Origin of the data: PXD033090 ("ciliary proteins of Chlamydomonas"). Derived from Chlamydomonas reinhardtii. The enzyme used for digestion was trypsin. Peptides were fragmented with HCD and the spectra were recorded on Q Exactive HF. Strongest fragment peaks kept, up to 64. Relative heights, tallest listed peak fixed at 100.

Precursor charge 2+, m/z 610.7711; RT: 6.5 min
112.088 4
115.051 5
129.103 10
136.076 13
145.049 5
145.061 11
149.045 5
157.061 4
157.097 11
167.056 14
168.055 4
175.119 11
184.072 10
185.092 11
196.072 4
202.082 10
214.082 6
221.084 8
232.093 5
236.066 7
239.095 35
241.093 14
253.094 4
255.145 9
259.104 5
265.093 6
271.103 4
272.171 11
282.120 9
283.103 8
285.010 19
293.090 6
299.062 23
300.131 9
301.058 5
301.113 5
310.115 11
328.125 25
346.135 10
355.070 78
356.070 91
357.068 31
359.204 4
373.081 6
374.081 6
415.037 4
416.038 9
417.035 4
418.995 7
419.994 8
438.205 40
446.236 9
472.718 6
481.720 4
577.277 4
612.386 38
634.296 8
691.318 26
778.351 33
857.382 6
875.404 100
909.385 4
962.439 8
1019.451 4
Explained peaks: 175.119 y1 +R, 272.171 y2 +P, 359.204 y3 +S, 446.236 y4 +S, 577.277 y5 +M, 634.296 y6 +G, 691.318 y7 +G, 778.351 y8 +S, 875.404 y9 +P, 438.205 y9 2+, 962.439 y10 +S, 481.720 y10 2+, 1019.451 y11 +G, 115.051 b2 +GG, 202.082 b3 +S, 259.104 b4 +G, 346.135 b5 +S, 255.145 y2-NH3, 472.718 y10-H2O 2+, 184.072 b3-H2O, 241.093 b4-H2O, 328.125 b5-H2O, 214.082 int SGS-H2O, 232.093 int SGS, 112.088 imm R-NH3
Matches: {"GGSGSPSGGMSSPR": 0.99}
Calculated monoisotopic mass: 1219.5251 Da; Precursor error: +2.0 ppm; Intensity explained: 41%; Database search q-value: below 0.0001; Observed mass: 1219.528 Da; Order not fixed by the main ion series: none